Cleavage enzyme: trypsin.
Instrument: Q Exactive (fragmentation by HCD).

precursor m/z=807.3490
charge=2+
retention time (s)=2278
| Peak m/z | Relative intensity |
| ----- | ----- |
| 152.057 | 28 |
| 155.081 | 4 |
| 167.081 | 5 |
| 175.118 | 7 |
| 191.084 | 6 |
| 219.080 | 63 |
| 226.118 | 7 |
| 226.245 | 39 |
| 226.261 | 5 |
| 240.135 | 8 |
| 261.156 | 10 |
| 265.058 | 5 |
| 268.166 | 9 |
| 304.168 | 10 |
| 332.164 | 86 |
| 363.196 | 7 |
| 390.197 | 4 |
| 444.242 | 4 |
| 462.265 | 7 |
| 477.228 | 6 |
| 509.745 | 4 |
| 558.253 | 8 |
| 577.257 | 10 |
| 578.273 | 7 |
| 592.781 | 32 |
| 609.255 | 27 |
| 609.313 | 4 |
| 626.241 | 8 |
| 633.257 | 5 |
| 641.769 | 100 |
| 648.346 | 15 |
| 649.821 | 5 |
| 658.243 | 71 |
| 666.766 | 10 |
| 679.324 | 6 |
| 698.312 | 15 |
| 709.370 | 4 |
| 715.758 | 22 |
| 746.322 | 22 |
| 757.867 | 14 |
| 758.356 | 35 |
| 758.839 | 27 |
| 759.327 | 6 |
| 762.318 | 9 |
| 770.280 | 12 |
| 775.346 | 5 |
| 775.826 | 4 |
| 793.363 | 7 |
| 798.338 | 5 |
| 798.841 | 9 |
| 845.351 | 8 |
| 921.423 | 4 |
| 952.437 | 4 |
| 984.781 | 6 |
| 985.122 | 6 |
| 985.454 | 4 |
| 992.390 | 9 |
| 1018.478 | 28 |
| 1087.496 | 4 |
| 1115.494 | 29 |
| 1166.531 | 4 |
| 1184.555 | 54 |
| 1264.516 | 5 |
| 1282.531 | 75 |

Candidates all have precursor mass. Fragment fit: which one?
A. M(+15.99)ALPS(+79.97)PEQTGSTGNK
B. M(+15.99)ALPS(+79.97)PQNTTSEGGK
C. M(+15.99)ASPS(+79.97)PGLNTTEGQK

Choice B (M(+15.99)ALPS(+79.97)PQNTTSEGGK). Totals of matched b and y ions: 9 for A, 14 for B and 2 for C.

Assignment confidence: 99%
Ions assigned: y12^2 (641.769), b3 (332.164), y12 (1282.531), b2 (219.080), y12-H3PO4 (1184.555), precursor-H3PO4^2 (758.356), y12-H3PO4^2 (592.781), y10 (1018.478), y13^2 (698.312), y3 (261.156), a3 (304.168), precursor-NH3^2 (798.841), b3-CH4SO (268.166), y6 (578.273), y8 (793.363), PQ internal (226.118), y7 (679.324), y5 (477.228), a2 (191.084), precursor-H2O^2 (798.338), PS(+79.97) internal (265.058), precursor-CH4SO^2 (775.346), y12-H2O (1264.516), y12-NH3^2 (633.257), y9 (921.423), b2-CH4SO (155.081), y11-H3PO4 (1087.496), y4 (390.197), y10^2 (509.745)